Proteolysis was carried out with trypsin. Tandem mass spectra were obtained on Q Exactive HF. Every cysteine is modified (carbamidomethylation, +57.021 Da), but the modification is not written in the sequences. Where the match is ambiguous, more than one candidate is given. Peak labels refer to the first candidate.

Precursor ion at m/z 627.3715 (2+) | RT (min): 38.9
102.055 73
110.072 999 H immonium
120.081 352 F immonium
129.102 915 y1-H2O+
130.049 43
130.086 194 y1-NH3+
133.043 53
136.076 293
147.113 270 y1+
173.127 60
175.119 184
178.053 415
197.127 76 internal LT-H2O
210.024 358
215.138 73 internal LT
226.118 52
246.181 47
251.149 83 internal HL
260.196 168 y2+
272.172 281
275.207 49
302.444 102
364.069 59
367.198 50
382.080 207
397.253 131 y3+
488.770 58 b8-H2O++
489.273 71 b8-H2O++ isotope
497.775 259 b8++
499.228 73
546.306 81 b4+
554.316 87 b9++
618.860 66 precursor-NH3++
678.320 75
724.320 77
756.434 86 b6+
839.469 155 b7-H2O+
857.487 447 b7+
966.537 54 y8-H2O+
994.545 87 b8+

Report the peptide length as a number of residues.
Number of residues: 10.

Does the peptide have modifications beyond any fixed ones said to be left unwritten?
Yes, this peptide has deamidation on Q4.

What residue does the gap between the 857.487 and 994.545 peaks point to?
That is a gap of 137.058, so it matches histidine (H) (residue mass 137.059).

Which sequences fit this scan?
1) RLFQ[+0.9840]PLTHLK, 0.95

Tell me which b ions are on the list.
b4, b6, b7, b8 and b9.

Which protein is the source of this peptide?
Carboxypeptidase N subunit 2 (CPN2, P22792), residues 163 to 172.